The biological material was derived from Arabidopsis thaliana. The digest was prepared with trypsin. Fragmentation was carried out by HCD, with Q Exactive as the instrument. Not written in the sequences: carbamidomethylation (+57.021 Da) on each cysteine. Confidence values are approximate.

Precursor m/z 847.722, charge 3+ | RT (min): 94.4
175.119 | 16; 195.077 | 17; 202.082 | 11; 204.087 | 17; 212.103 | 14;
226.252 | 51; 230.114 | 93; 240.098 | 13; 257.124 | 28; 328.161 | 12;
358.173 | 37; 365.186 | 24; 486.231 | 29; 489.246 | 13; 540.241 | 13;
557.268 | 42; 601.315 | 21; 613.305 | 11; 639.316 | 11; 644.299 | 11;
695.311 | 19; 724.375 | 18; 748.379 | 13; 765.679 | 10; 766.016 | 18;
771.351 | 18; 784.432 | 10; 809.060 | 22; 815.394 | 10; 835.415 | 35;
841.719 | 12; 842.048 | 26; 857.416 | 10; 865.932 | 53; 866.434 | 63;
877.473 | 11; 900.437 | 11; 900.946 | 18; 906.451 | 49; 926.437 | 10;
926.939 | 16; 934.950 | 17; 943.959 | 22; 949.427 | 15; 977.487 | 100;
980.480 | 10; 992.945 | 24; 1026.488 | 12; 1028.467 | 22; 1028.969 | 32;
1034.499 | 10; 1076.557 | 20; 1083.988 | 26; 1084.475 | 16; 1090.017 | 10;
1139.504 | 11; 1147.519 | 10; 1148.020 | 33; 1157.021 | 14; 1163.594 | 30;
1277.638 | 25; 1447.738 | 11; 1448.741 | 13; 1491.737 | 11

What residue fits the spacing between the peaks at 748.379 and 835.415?
The distance between the peaks is 87.036, which fits the residue mass of serine (S), 87.032.

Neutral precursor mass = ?
2540.144 Da. Working: subtract the proton mass 1.00728 from the m/z, then multiply by 3.

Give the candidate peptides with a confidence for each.
TQQQASS[Phospho]PGEGLNSVAASFHVMSK
Confidence: high

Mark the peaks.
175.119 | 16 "n/a"; 195.077 | 17 "n/a"; 202.082 | 11 "internal NS"; 204.087 | 17 "n/a"; 212.103 | 14 "b2-H2O";
226.252 | 51 "n/a"; 230.114 | 93 "b2"; 240.098 | 13 "n/a"; 257.124 | 28 "internal QQ"; 328.161 | 12 "internal QQA";
358.173 | 37 "b3"; 365.186 | 24 "y3"; 486.231 | 29 "b4"; 489.246 | 13 "y9++"; 540.241 | 13 "b5-NH3";
557.268 | 42 "b5"; 601.315 | 21 "y5"; 613.305 | 11 "n/a"; 639.316 | 11 "y12++"; 644.299 | 11 "b6";
695.311 | 19 "n/a"; 724.375 | 18 "y14++"; 748.379 | 13 "y6"; 765.679 | 10 "n/a"; 766.016 | 18 "n/a";
771.351 | 18 "y22+++"; 784.432 | 10 "n/a"; 809.060 | 22 "n/a"; 815.394 | 10 "n/a"; 835.415 | 35 "y7";
841.719 | 12 "precursor-H2O+++"; 842.048 | 26 "precursor-NH3+++"; 857.416 | 10 "y17-NH3++"; 865.932 | 53 "y17++"; 866.434 | 63 "y17++ iso1";
877.473 | 11 "n/a"; 900.437 | 11 "y18-H3PO4++"; 900.946 | 18 "y18-H3PO4++ iso1"; 906.451 | 49 "y8"; 926.437 | 10 "n/a";
926.939 | 16 "n/a"; 934.950 | 17 "n/a"; 943.959 | 22 "y19-H3PO4++"; 949.427 | 15 "y18++"; 977.487 | 100 "y9";
980.480 | 10 "n/a"; 992.945 | 24 "y19++"; 1026.488 | 12 "n/a"; 1028.467 | 22 "y20++"; 1028.969 | 32 "y20++ iso1";
1034.499 | 10 "n/a"; 1076.557 | 20 "y10"; 1083.988 | 26 "y21-NH3++"; 1084.475 | 16 "n/a"; 1090.017 | 10 "n/a";
1139.504 | 11 "n/a"; 1147.519 | 10 "y22-H2O++"; 1148.020 | 33 "y22-NH3++"; 1157.021 | 14 "n/a"; 1163.594 | 30 "y11";
1277.638 | 25 "y12"; 1447.738 | 11 "y14"; 1448.741 | 13 "y14 iso1"; 1491.737 | 11 "n/a"